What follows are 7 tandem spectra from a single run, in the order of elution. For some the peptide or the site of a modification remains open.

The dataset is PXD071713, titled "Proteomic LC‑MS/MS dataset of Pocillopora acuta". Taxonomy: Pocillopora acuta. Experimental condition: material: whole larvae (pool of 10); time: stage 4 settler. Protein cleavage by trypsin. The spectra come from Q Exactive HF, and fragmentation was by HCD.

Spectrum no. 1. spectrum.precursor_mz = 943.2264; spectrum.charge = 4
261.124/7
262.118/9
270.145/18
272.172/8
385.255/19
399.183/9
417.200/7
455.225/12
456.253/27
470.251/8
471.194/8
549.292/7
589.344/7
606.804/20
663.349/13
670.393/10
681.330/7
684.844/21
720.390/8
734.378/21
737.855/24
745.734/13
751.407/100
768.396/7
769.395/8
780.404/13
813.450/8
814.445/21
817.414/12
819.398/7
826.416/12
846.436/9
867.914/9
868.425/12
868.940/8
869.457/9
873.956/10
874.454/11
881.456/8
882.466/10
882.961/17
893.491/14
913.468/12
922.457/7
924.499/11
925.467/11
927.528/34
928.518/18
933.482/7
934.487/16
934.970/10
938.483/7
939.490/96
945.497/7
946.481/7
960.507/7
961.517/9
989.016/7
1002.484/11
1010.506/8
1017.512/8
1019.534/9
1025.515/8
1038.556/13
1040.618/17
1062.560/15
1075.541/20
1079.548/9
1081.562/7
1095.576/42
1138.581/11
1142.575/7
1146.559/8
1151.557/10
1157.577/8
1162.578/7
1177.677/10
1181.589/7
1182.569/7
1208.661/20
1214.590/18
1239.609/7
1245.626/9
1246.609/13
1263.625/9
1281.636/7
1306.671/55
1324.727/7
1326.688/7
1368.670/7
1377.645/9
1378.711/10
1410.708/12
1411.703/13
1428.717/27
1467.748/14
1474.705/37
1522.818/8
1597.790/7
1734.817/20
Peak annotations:
734.378 → y6
881.456 → y7
1010.506 → y8
1157.577 → y9
1214.590 → y10
1377.645 → y11
1474.705 → y12
737.855 → y12²⁺
819.398 → y13²⁺
1734.817 → y14
867.914 → y14²⁺
1002.484 → y17²⁺
813.450 → b7
960.507 → b8
549.292 → b9²⁺
1368.670 → b12
684.844 → b12²⁺
1467.748 → b13
826.416 → b15²⁺
882.961 → b16²⁺
1017.512 → b19²⁺
1079.548 → b9-H2O
1151.557 → b10-NH3
817.414 → b15-H2O²⁺
873.956 → b16-H2O²⁺
874.454 → b16-NH3²⁺
1138.581 → b21-H2O²⁺
270.145 → internal-PAT
882.466 → y7+i
961.517 → b8+i
Likeliest peptide: KDDEILVFHAAEVPSLPATPYPYGFEFTDGWKK picked at isotope +2
Reliability: 99%
Explained intensity: 27%; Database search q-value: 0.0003

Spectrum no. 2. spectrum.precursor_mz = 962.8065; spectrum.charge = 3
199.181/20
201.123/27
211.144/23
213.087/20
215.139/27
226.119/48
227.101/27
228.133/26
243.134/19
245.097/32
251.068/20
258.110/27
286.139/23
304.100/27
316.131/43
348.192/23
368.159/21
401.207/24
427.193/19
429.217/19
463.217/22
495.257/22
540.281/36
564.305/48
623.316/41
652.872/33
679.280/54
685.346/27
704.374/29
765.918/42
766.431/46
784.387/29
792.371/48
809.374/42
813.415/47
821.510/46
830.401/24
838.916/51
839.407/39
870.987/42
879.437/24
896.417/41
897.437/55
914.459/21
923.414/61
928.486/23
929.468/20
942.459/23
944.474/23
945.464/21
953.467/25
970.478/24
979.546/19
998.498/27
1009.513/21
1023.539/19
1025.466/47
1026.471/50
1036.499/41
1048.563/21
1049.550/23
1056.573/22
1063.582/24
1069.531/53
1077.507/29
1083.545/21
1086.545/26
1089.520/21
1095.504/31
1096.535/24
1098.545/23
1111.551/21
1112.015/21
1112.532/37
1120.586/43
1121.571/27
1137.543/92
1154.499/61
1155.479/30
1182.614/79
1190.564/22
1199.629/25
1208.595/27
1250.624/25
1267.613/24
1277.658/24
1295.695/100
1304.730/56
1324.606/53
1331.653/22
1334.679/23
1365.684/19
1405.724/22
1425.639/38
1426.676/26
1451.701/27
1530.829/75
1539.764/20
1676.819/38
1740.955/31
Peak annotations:
348.192 → y4
463.217 → y5
679.280 → y7
792.371 → y8
923.414 → y9
1036.499 → y10
1137.543 → y11
1250.624 → y12
1451.701 → y14
1676.819 → y16
838.916 → y16²⁺
1095.504 → b9
1208.595 → b10
830.401 → y16-NH3²⁺
1077.507 → b9-H2O
1190.564 → b10-H2O
Likeliest peptide: YMQETLSEILPQSNITLMLSEDGSGK picked at isotope +2
Reliability: 90%
Explained intensity: 19%; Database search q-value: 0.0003

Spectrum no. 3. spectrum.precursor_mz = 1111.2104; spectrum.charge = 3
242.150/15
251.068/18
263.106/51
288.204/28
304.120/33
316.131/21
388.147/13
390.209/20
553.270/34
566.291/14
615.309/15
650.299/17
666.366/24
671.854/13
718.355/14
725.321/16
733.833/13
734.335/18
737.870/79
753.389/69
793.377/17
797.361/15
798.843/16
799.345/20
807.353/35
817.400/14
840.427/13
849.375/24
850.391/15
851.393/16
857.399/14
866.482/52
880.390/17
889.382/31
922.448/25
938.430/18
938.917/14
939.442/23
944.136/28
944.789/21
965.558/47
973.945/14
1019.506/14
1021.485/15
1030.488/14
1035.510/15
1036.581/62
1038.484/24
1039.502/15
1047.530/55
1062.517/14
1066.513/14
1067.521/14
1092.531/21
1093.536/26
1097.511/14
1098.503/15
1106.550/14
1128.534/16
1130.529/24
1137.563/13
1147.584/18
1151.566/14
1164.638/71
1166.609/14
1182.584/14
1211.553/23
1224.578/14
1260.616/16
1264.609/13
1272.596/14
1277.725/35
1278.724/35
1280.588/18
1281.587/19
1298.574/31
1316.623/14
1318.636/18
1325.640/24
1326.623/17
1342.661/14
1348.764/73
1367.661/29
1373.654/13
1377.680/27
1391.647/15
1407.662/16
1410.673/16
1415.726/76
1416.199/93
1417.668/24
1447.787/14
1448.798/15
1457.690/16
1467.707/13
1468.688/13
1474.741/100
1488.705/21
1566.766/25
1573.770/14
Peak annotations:
288.204 → y2
566.291 → y4
1038.484 → y8
1137.563 → y9
1224.578 → y10
1325.640 → y11
1488.705 → y12
1019.506 → y17²⁺
1318.636 → y24²⁺
1415.726 → y26²⁺
388.147 → b4
734.335 → b8-H2O
1316.623 → b26-H2O²⁺
Likeliest peptide: GNSELPPGAQGIGDVLSHLYTSVDLEDYDLR picked at isotope +1
Reliability: 75%
Other candidates: other (25%)

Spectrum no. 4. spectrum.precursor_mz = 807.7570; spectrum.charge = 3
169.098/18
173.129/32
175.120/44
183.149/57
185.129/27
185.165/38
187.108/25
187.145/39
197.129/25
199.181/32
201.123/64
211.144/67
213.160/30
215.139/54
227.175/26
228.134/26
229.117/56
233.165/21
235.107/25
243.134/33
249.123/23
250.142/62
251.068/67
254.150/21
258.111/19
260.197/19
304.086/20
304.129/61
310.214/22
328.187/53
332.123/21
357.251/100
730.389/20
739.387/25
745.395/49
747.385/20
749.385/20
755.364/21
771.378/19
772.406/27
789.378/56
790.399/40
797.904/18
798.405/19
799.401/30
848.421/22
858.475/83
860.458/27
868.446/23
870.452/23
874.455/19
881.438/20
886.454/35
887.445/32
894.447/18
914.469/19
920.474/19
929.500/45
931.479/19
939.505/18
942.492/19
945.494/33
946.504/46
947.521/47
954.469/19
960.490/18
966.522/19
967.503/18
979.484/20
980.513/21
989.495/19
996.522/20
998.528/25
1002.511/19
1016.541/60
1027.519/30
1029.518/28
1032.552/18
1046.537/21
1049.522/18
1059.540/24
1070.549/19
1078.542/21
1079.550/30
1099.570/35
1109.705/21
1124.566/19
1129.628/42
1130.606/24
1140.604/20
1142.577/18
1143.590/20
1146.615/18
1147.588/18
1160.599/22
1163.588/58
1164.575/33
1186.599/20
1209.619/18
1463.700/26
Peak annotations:
260.197 → y2
357.251 → y3
745.395 → y6
858.475 → y7
929.500 → y8
1016.541 → y9
1163.588 → y10
229.117 → b2
328.187 → b3
887.445 → b8
998.528 → y9-H2O
730.389 → y13-NH3²⁺
798.405 → b7-H2O
799.401 → b7-NH3
870.452 → b8-NH3
1027.519 → b10-H2O
1140.604 → b11-H2O
201.123 → a2
310.214 → internal-VPI
Likeliest peptide: IDVLFNNAGTLVM[Oxidation]SALEC[Carbamidomethyl]VPIK picked at isotope +1
Reliability: 90%
Explained intensity: 27%; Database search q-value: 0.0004

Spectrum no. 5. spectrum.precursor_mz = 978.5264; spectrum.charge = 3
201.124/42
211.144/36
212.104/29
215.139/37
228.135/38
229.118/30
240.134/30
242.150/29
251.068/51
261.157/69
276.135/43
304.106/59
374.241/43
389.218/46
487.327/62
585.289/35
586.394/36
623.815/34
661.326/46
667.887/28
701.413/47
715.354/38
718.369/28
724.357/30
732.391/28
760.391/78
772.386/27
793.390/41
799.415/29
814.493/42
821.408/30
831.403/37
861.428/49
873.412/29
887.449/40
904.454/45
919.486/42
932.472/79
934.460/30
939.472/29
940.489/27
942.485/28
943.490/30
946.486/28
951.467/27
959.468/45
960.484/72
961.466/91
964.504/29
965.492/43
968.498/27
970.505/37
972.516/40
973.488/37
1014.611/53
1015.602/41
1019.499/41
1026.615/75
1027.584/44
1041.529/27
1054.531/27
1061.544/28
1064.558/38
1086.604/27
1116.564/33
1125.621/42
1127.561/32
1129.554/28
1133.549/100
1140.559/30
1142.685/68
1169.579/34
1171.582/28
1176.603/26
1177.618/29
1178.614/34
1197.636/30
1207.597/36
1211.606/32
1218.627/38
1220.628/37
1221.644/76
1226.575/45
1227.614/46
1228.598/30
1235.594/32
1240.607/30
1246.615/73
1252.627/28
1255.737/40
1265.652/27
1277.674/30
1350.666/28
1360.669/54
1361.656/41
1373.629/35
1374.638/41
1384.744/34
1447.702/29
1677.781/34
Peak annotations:
261.157 → y2
374.241 → y3
487.327 → y4
586.394 → y5
701.413 → y6
814.493 → y7
1014.611 → y9
1142.685 → y10
1255.737 → y11
201.124 → b3²⁺
661.326 → b5
760.391 → b6
861.428 → b7
932.472 → b8
1019.499 → b9
1133.549 → b10
1246.615 → b11
623.815 → b11²⁺
1360.669 → b12
1447.702 → b13
724.357 → b13²⁺
1677.781 → b15
1116.564 → b20²⁺
1228.598 → b11-H2O
715.354 → b13-H2O²⁺
951.467 → b17-NH3²⁺
1384.744 → b25-H2O²⁺
732.391 → a6
1218.627 → a11
972.516 → precursor-NH3³⁺
Likeliest peptide: RLMEMVTASNLNSTEIQSLIDVLLNK picked at isotope +1
Reliability: 99%
Explained intensity: 35%; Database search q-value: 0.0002

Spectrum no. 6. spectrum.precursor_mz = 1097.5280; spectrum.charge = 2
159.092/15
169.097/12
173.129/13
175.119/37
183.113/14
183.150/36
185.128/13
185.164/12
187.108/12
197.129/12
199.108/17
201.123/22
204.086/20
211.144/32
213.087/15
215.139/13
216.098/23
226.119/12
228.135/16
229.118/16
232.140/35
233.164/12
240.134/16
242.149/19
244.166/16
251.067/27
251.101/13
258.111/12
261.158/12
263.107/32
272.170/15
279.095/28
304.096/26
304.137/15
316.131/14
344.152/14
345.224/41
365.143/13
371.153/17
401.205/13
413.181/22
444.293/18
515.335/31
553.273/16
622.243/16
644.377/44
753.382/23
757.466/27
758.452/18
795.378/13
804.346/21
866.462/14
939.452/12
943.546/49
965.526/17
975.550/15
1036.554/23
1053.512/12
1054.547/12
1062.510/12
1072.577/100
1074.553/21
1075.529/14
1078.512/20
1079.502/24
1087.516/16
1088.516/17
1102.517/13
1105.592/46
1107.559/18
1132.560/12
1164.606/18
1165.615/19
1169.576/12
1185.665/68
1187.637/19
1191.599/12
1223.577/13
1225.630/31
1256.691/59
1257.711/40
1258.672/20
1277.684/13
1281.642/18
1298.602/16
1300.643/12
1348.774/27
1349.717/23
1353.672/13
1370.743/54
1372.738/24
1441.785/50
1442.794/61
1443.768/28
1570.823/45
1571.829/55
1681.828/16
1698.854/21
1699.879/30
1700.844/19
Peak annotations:
175.119 → y1
232.140 → y2
345.224 → y3
444.293 → y4
515.335 → y5
644.377 → y6
757.466 → y7
943.546 → y8
1072.577 → y9
1185.665 → y10
1256.691 → y11
1370.743 → y12
1441.785 → y13
1570.823 → y14
1698.854 → y15
279.095 → b2
622.243 → b5
1681.828 → y15-NH3
251.101 → a2
1087.516 → precursor-H2O²⁺
159.092 → imm(W)
1442.794 → y13+i
1571.829 → y14+i
Likeliest peptide: YDSQQEANAIEWIEAVLGR picked at isotope +2
Reliability: 60%
Other candidates: YDSQQ[Deamidated]EANAIEWIEAVLGR picked at isotope +1 (20%); YDSQ[Deamidated]QEANAIEWIEAVLGR picked at isotope +1 (10%)
The extra dalton could be deamidation or an isotope peak.

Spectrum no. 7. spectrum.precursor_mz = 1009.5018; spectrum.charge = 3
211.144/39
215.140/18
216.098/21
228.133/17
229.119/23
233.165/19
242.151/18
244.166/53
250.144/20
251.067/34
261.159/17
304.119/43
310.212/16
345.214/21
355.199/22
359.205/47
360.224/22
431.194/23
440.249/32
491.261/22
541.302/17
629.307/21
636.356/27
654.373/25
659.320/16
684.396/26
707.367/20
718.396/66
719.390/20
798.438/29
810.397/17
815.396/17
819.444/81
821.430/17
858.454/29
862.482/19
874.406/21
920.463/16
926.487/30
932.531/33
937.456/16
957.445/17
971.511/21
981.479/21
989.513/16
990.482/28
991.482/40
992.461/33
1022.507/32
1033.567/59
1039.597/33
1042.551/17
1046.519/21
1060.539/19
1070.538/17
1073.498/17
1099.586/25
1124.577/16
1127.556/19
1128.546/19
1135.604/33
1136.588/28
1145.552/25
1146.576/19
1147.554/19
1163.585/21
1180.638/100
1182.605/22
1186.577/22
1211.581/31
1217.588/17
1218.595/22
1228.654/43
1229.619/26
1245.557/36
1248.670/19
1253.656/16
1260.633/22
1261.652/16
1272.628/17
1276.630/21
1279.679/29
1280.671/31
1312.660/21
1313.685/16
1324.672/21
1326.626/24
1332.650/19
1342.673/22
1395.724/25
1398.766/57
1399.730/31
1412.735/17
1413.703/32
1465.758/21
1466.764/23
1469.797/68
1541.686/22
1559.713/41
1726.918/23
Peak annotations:
360.224 → y3
491.261 → y4
718.396 → y7
819.444 → y8
932.531 → y9
1033.567 → y10
1180.638 → y11
1465.758 → y13
1342.673 → y25²⁺
440.249 → b5
541.302 → b6
654.373 → b7
798.438 → b9
1073.498 → b11
1245.557 → b13
1559.713 → b16
1541.686 → b16-H2O
216.098 → internal-TGG
228.133 → internal-GGL
1466.764 → y13+i
Likeliest peptide: VGSPVTLGSC[Carbamidomethyl]DGDVSQWVFTLTGGLMNVK picked at isotope +2
Reliability: 98%
Explained intensity: 26%; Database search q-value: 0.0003